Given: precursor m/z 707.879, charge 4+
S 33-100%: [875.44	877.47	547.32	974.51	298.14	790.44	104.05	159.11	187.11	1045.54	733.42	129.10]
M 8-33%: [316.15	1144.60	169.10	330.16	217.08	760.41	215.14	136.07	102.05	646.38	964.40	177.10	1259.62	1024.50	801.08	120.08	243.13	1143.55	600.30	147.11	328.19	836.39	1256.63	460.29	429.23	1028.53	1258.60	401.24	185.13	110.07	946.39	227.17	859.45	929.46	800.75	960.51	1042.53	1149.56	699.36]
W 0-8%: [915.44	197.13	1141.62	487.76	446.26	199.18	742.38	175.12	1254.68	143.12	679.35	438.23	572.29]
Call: VSEIINSESRLEVIDVAVN[Deamidated]GKEAVEK
Posterior probability: 90%
PTMs: deamidation on N19
Bonds covered: 12 of 25
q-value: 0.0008
Neutral mass: 2827.487 Da
Residues the ladder does not order: V1-S2, I5-E12, V13-I14, G20-E22, A23-E25
Ions assigned:
ion	m/z
Imm-E	102.05
y1-H2O	129.10
y1	147.11
a2	159.11
b2-H2O	169.10
b2	187.11
b3-H2O	298.14
b3	316.15
internal VID	328.19
internal SEI	330.16
a4	401.24
b4	429.23
y8++	438.23
y4	446.26
y9++	487.76
b12++	679.35
y7	760.41
y22+++	800.75
y22+++ isotope	801.08
y8	875.44
y9	974.51
y10-NH3	1028.53
y10	1045.54
y11	1144.60
y12	1259.62

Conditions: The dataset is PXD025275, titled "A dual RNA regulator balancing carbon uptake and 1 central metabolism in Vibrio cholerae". Sample organism: Vibrio cholerae O1 biovar El Tor str. N16961. Sample details: material: cell lysate immunoprecipitate; genotype: wild type with empty vector control; treatment: anti-FLAG pull-down; medium: LB; time: mid-log phase. The protein sample was treated with trypsin for digestion. Setup: Q Exactive Plus, HCD.